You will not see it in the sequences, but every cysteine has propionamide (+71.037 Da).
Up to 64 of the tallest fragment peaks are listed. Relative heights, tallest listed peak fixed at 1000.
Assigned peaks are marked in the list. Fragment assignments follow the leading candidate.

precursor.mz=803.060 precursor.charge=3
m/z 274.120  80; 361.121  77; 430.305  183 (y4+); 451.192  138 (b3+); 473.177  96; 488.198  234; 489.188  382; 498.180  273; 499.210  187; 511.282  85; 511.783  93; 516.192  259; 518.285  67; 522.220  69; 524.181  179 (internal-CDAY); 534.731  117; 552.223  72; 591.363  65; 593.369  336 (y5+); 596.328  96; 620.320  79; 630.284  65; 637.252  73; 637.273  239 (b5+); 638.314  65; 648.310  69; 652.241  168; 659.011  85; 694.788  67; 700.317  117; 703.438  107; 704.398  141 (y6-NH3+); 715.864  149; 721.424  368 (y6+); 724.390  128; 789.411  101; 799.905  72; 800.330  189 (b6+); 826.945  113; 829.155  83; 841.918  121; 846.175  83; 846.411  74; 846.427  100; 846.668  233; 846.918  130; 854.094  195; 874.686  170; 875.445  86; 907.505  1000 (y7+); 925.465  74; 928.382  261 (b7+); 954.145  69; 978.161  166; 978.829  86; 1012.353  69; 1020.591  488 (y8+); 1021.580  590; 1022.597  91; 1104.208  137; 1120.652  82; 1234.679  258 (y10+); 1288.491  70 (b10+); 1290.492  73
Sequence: YLCDAYQCADVIWQYGLLK [almost certain]
PTMs: only the fixed ones; Calculated monoisotopic mass: 2406.1388 Da; Cleavages seen: 11 of 18; Source protein: Glutathione S-transferase LANCL1 (LANCL1, O43813); Location: 298-316; Order not shown by the fragments: Y1-C3, D4-A5, C8-A9, G16-K19

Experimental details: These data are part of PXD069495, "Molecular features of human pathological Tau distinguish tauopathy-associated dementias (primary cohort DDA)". This one is from Homo sapiens. Experimental condition: material: cerebral cortex; clinical group: Alzheimer disease; extract: sarkosyl-insoluble fraction. Peptides were produced with trypsin as the protease. Instrument of acquisition: timsTOF Pro.